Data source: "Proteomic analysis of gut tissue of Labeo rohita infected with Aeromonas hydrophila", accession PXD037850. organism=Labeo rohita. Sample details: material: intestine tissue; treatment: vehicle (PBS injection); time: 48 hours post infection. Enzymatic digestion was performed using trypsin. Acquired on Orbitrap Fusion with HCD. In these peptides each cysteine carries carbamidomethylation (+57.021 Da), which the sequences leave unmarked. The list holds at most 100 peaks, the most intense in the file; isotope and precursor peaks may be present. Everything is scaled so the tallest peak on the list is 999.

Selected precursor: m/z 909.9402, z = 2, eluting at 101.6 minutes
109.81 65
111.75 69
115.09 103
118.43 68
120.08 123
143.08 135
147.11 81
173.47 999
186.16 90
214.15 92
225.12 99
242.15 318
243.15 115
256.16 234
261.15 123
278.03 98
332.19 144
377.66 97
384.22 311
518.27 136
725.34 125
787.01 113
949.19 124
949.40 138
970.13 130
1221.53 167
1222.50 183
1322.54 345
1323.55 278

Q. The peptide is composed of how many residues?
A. Length: 15 residues.

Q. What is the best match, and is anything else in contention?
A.
- (+43.01)-VLQLTSWDEDAWANK (85%)

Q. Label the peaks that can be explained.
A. a1 = 115.09; b1 = 143.08; y1 = 147.11; b2 = 256.16; y2 = 261.15; y3 = 332.19; b3 = 384.22; y4 = 518.27; y11 = 1322.54; y11 13C = 1323.55

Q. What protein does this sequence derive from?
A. Vinculin (ROHU_002322, A0A498NZL4), residues 247 to 261; number of other genes with the same peptide: 3.

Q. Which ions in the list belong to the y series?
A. y1, y2, y3, y4 and y11.